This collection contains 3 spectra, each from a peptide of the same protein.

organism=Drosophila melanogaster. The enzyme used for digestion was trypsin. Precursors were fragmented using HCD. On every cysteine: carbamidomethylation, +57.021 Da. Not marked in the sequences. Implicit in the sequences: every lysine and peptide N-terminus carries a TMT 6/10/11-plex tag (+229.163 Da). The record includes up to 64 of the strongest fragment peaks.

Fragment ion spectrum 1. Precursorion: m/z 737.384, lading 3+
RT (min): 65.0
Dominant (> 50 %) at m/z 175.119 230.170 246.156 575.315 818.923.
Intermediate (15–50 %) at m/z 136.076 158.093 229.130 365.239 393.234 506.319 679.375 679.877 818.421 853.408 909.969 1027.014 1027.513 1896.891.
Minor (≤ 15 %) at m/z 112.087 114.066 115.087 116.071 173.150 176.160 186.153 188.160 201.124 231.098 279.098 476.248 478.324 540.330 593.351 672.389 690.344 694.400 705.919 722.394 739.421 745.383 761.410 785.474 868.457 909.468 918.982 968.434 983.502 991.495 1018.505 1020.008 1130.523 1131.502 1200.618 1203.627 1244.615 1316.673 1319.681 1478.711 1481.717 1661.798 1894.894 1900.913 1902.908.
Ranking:
* YLSEKYDYDVTEAR - 0.99
Fragment matches: y_1 at 175.119; y_2 at 246.156; y_4 at 476.248; y_5 at 575.315; y_6 at 690.344; y_7 at 853.408; y_8 at 968.434; y_9 at 1131.502; y_13++ at 909.468; b_1 at 393.234; b_2 at 506.319; b_3 at 593.351; b_4 at 722.394; b_5++ at 540.330; b_7++ at 679.375; b_9++ at 818.421; y_1-NH3 at 158.093; y_2-NH3 at 229.130; b_11-NH3++ at 909.969; a_1 at 365.239; a_2 at 478.324; a_4 at 694.400; internal-LS at 201.124; internal-TE at 231.098; internal-YD at 279.098; imm(R-NH3) at 112.087; imm(Y) at 136.076; tag ion at 230.170; b_7++ isotope at 679.877

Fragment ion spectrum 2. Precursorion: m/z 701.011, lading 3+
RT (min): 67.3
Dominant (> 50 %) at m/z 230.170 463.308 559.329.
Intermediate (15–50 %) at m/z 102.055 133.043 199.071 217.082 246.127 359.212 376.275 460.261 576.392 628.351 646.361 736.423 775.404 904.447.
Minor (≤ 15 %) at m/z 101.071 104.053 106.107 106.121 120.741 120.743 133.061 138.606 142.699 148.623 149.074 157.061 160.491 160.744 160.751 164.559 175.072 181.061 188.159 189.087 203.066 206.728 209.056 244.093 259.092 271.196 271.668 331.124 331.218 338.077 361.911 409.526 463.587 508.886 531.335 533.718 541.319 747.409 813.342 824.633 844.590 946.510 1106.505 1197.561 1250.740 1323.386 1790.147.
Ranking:
* ETVSEESDQMCLSK - 0.99
Fragment matches: y_1 at 376.275; y_2 at 463.308; y_3 at 576.392; y_4 at 736.423; b_1 at 359.212; b_2 at 460.261; b_3 at 559.329; b_4 at 646.361; b_5 at 775.404; b_6 at 904.447; b_8 at 1106.505; b_3-H2O at 541.319; b_4-H2O at 628.351; a_1 at 331.218; a_3 at 531.335; a_5 at 747.409; internal-SD-CO at 175.072; internal-SE-CO at 189.087; internal-SE-H2O at 199.071; internal-SD at 203.066; internal-SE at 217.082; internal-DQ at 244.093; internal-EE at 259.092; internal-SDQ at 331.124; imm(Q) at 101.071; imm(E) at 102.055; imm(M) at 104.053; imm(C(cam)) at 133.043; tag ion at 230.170

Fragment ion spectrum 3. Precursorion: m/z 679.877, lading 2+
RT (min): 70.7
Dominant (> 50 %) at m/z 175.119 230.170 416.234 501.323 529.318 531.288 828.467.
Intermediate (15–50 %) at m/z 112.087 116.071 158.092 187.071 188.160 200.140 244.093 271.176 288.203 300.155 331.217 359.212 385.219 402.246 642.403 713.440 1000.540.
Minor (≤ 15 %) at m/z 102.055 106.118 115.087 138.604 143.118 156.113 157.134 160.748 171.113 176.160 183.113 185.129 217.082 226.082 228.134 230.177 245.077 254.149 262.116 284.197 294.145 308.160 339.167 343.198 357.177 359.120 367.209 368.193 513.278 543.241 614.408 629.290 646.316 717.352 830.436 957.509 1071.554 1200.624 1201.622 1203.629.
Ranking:
* EGILADENLR - 0.99
Fragment matches: y_1 at 175.119; y_2 at 288.203; y_3 at 402.246; y_4 at 531.288; y_5 at 646.316; y_6 at 717.352; y_7 at 830.436; y_9 at 1000.540; b_1 at 359.212; b_2 at 416.234; b_3 at 529.318; b_4 at 642.403; b_5 at 713.440; b_6 at 828.467; b_7 at 957.509; b_8 at 1071.554; y_1-NH3 at 158.092; y_2-NH3 at 271.176; y_3-NH3 at 385.219; y_4-H2O at 513.278; y_5-NH3 at 629.290; a_1 at 331.217; a_3 at 501.323; a_4 at 614.408; internal-GI-CO at 143.118; internal-LA-CO at 157.134; internal-GI at 171.113; internal-LA at 185.129; internal-AD at 187.071; internal-NL-CO at 200.140; internal-DE-CO at 217.082; internal-EN-H2O at 226.082; internal-NL at 228.134; internal-EN at 244.093; internal-DE at 245.077; internal-GIL at 284.197; internal-LAD at 300.155; internal-ENL-H2O at 339.167; internal-ENL at 357.177; internal-DEN at 359.120; imm(E) at 102.055; imm(R-NH3) at 112.087; tag ion at 230.170

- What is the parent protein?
  Eukaryotic translation elongation factor 2 (eEF2, P13060).

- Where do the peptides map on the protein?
  ETVSEESDQMCLSK (567-580), YLSEKYDYDVTEAR (620-633), EGILADENLR (675-684).

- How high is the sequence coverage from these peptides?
  The coverage comes to 38 of 844 residues, or 5%.